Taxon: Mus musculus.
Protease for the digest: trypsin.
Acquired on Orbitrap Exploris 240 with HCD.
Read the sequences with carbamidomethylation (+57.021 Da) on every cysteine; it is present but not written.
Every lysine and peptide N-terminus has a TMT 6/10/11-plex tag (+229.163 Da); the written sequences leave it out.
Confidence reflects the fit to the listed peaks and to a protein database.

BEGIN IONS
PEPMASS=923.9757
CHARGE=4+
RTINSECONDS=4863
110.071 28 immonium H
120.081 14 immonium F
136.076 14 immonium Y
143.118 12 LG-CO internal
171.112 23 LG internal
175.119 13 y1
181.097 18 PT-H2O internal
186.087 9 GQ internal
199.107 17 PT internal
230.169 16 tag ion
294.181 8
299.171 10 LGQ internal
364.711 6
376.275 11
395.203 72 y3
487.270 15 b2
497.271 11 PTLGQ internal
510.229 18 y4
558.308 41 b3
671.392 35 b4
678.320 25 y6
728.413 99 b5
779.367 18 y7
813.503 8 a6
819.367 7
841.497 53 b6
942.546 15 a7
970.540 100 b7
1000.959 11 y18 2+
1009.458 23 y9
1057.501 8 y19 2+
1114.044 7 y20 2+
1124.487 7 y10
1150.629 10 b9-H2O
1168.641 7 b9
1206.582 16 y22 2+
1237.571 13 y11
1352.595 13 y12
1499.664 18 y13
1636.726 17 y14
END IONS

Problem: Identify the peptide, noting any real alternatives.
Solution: EQALGLEPTLGQLLGVAHHFDLDTETPAN(+0.98)GYR
Probability correct: 0.99